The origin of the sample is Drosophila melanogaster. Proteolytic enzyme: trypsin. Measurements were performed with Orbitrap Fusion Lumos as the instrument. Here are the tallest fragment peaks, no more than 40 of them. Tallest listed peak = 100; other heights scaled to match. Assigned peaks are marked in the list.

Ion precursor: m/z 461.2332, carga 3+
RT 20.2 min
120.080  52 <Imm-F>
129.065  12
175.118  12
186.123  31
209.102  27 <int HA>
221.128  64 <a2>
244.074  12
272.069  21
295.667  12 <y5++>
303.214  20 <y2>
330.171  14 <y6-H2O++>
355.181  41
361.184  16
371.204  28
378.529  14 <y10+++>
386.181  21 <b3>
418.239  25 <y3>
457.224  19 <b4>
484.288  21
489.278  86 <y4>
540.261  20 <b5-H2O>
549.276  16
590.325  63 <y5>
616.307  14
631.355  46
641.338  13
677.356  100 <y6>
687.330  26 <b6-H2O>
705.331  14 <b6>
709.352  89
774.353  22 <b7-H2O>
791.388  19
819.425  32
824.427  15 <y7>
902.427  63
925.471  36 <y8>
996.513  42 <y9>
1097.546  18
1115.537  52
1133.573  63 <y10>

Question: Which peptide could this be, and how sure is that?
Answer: TFHATFSTADRK
Certainty: 0.99